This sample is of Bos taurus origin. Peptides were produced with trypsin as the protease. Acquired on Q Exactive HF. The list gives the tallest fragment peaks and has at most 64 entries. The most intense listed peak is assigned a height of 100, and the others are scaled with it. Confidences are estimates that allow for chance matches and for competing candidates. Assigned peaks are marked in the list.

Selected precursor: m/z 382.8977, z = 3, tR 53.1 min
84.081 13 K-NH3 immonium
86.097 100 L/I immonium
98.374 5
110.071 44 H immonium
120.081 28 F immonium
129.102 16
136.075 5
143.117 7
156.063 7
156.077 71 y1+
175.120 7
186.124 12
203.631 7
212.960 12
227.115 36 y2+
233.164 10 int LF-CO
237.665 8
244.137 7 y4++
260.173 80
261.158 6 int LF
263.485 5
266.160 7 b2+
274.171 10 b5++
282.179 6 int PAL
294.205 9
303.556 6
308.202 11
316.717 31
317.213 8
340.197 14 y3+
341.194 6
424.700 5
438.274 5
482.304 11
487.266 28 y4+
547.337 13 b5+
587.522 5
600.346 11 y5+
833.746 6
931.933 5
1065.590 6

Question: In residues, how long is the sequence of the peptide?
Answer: 10 amino acid residues.

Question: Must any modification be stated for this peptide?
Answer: No, none.

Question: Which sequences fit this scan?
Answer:
1. HKPALLFLAH: 0.99

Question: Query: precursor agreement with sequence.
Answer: Compared with the calculated m/z (382.8976), the error amounts to +0.3 ppm.

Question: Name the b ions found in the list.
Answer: b2 and b5.